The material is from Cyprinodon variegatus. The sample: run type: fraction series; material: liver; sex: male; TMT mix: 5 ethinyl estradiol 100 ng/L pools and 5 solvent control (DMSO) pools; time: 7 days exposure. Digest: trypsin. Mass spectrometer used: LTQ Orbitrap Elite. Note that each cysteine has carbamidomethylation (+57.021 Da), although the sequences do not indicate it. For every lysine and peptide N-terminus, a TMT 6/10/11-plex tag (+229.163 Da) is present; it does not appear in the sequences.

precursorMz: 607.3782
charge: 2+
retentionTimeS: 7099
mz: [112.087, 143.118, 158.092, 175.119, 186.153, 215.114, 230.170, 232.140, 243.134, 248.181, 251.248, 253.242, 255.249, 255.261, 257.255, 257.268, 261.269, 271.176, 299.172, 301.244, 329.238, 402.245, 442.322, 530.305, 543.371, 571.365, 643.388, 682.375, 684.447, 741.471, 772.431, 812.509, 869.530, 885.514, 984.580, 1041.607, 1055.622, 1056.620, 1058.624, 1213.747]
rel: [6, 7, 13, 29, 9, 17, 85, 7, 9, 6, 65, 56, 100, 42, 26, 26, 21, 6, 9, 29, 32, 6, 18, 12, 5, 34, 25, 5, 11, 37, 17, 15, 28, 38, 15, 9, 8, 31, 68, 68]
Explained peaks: y1 +R 175.12; y2 +G 232.14; y4 +GI 402.25; y6 +GA 530.31; y7 +L 643.39; y8 +E 772.43; y9 +L 885.51; b1 +V 329.24; b2 +L 442.32; b3 +E 571.37; b4 +L 684.45; b5 +G 741.47; b6 +A 812.51; b7 +G 869.53; y1-NH3 158.09; y2-NH3 215.11; a1 301.24; a3 543.37; precursor 1213.75; LGAG internal 299.17; immonium R-NH3 112.09; whole tag 230.17
Assignment: VLELGAGIGR 0.99
PTMs: only the fixed ones; Chemical formula: C51[13C]4H97N14[15N]O15; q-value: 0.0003; Neutral mass: 1212.742 Da